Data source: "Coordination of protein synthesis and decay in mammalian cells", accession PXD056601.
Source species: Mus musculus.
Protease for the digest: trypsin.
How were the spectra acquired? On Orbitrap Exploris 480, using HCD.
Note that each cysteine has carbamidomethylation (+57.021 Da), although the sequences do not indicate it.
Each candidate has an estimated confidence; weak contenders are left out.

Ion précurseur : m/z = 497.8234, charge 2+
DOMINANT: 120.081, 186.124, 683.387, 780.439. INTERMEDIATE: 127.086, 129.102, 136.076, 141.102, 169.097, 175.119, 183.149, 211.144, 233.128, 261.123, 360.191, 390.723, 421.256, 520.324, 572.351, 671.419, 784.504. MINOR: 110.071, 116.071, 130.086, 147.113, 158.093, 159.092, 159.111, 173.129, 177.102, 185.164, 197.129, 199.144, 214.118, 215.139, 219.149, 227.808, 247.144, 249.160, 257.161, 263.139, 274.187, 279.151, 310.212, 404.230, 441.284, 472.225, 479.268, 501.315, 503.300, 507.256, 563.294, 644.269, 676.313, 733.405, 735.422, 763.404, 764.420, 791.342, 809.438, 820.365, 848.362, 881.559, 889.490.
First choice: IPIVAGVVAR
Estimated confidence: strong
Modifications: none; Elemental formula: C46H83N13O11; Precursor mass error: -1.3 ppm; Backbone bonds with an ion: 6 of 9; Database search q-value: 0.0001; Protein's organism: Mus musculus; Neutral mass: 993.632 Da
Explained peaks:
mz,ion
158.093,y1-NH3
175.119,y1
183.149,a2
211.144,b2
441.284,y9++
501.315,y5
572.351,y6
671.419,y7
784.504,y8
881.559,y9
Another precursor seems to contribute: NVPYVFVR/2 at m/z 497.28, with b2 214.118, y2 274.187, y3 421.256, y4 520.324, y5 683.387, y6 780.439